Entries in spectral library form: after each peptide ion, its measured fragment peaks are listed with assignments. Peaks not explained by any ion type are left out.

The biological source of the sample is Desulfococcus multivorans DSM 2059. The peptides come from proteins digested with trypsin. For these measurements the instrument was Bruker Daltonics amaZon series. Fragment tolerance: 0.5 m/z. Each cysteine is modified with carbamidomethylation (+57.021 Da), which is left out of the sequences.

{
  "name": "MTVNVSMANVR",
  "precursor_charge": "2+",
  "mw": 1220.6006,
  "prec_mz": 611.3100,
  "mz_array": [175.1, 274.0, 314.1, 388.1, 446.2, 459.2, 495.3, 527.2, 528.2, 545.2, 590.3, 602.3, 677.3, 745.3, 763.2, 776.5, 816.2, 890.5, 931.4, 1047.5],
  "intensity_array": [8, 15, 14, 19, 40, 26, 15, 19, 33, 47, 17, 28, 100, 18, 6, 13, 7, 14, 4, 4],
  "assignment": ["y_1+", "y_2+", "b_3-H2O+", "y_3+", "b_4+", "y_4+", "y_9++", "b_5-H2O+", "b_5-NH3+", "b_5+", "y_5+", "parent-H2O++", "y_6+", "b_7-H2O+", "b_7+", "y_7+", "b_8-H2O+", "y_8+", "b_9-NH3+", "b_10+"]
}
Match confidence: confident, 99%

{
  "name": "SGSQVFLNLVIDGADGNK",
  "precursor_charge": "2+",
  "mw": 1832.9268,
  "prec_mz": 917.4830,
  "mz_array": [318.0, 433.1, 504.2, 561.3, 588.4, 676.3, 719.5, 789.4, 888.5, 908.5, 946.4, 1001.5, 1045.7, 1115.5, 1158.6, 1159.7, 1228.7, 1375.7, 1384.8, 1402.0],
  "intensity_array": [13, 26, 11, 100, 10, 53, 33, 52, 44, 84, 20, 24, 31, 15, 26, 17, 10, 13, 12, 11],
  "assignment": ["y_3+", "y_4+", "y_5+", "y_6+", "b_6-H2O+", "y_7+", "b_7+", "y_8+", "y_9+", "parent-H2O++", "b_9+", "y_10+", "b_10+", "y_11+", "b_11+", "b_11+ isotope", "y_12+", "y_13+", "b_14-NH3+", "b_14+"]
}
Match confidence: confident, 99%